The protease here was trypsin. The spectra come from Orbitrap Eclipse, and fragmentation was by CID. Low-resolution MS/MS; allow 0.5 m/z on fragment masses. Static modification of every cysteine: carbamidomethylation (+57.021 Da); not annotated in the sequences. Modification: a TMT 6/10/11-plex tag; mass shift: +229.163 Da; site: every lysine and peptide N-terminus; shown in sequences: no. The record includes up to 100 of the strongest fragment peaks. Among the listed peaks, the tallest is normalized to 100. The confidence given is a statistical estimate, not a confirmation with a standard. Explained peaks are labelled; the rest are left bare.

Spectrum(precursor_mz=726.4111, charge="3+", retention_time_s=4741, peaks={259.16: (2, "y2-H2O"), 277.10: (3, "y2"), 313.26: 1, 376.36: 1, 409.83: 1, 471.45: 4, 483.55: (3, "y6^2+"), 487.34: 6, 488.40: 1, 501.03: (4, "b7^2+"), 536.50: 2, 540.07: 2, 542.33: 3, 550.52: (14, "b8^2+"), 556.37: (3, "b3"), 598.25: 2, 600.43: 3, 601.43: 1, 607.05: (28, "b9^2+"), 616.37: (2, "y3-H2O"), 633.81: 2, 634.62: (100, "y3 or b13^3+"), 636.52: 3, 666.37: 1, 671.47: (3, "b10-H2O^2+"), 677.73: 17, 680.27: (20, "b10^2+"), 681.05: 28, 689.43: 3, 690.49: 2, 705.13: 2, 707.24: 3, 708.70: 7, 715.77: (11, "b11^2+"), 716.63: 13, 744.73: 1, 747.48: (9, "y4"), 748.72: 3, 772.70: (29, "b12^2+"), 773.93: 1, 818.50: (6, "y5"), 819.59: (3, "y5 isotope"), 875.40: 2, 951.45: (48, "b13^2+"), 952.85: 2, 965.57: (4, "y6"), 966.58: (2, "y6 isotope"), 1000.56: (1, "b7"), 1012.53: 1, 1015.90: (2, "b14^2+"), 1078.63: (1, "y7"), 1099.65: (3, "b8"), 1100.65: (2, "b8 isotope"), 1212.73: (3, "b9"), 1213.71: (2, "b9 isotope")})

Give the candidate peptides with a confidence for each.
LNVSQNDVLFALKEE
Estimated confidence: 99%